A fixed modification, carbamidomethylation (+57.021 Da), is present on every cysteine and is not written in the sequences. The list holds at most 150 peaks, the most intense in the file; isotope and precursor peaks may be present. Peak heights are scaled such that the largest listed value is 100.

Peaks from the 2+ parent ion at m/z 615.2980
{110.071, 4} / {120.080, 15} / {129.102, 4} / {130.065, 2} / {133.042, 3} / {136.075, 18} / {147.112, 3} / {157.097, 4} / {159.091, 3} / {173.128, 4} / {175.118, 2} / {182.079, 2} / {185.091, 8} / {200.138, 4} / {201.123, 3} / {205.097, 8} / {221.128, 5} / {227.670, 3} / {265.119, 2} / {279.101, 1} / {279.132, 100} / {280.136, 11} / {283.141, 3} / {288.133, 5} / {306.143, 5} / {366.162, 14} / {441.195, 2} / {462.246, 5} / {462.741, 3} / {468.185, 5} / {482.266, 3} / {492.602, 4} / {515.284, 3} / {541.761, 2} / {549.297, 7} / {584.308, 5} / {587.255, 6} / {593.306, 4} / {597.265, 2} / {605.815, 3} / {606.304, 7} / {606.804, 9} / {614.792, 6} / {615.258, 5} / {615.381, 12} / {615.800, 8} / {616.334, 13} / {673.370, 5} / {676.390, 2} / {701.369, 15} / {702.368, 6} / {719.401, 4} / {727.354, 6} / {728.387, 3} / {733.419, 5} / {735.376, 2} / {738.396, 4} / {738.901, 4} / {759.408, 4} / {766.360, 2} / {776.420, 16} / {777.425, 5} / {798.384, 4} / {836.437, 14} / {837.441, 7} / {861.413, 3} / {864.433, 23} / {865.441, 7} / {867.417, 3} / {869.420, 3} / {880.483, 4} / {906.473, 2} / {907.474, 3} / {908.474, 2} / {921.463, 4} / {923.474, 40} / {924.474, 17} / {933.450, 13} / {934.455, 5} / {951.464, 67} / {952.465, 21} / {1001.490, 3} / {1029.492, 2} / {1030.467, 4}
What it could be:
#1 AR[Dimethyl]ATSWYSPY 80%
Measured neutral mass: 1228.581 Da
Identified fragments: y1+ at 182.079, y2+ at 279.132, y3+ at 366.162, b5+ at 515.284, b6+ at 701.369, b7+ at 864.433, b8+ at 951.464, b8-H2O+ at 933.450, a6+ at 673.370, a7+ at 836.437, a8+ at 923.474, internal-SP-CO at 157.097, internal-SP at 185.091, Y immonium at 136.075, W immonium at 159.091, y2+ M+1 at 280.136, b6+ M+1 at 702.368, a7+ M+1 at 837.441, b7+ M+1 at 865.441, a8+ M+1 at 924.474, b8-H2O+ M+1 at 934.455, b8+ M+1 at 952.465

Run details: Sample organism: Homo sapiens. Sample conditions: material: colon biopsy tissue; clinical group: severe ulcerative colitis; treatment: none (no infliximab history). Protease used: trypsin. Spectra from Orbitrap Exploris 480, fragmentation method HCD.